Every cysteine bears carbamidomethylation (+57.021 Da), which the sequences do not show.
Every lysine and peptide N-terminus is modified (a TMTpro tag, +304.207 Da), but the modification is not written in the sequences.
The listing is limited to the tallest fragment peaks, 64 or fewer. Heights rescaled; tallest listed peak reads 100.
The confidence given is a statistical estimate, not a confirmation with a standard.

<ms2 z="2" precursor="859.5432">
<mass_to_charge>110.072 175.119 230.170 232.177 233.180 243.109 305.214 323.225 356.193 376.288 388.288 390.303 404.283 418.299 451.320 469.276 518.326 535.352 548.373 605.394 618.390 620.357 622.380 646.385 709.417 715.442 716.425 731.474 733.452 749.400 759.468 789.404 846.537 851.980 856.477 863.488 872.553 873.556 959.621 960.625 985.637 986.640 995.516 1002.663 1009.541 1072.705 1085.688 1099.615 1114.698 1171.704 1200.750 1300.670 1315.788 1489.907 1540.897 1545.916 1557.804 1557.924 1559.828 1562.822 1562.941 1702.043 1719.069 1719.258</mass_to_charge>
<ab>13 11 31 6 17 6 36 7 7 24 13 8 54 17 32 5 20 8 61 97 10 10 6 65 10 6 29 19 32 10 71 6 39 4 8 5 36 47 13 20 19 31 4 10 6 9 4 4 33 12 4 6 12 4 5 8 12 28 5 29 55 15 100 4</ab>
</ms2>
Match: VNQILLQGPK (99%)
Modified residues: only the fixed ones | Molecular formula: C66[13C]14H138N16[15N]4O20 | Intensity explained: 52% | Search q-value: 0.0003 | From protein: Coronin (CORO1A, A0A9F5MX17) | Residues: 406-415 | Taxon: Python bivittatus | Neutral mass: 1717.072 Da
Peak identities:
605.394	y3
759.468	b4
646.385	b3
548.373	y2
404.283	b1
846.537	y5
305.214	intact tag
872.553	b5
451.320	y1
733.452	y4
716.425	y4-NH3
376.288	a1
518.326	b2
985.637	b6
731.474	a4
959.621	y6
618.390	a3
1072.705	y7
356.193	internal NQI
715.442	y4-H2O
243.109	internal NQ
469.276	internal NQIL

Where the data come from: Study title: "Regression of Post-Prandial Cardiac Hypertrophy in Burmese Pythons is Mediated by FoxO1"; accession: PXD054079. The sample originates from Python bivittatus. The sample: material: heart ventricle tissue; mixed: pooled feeding timepoints (TMT multiplex). The peptides result from digestion with trypsin. The measurements were made on Q Exactive HF-X. Processing: isotope clusters collapsed and converted to charge 1; other peaks left as measured.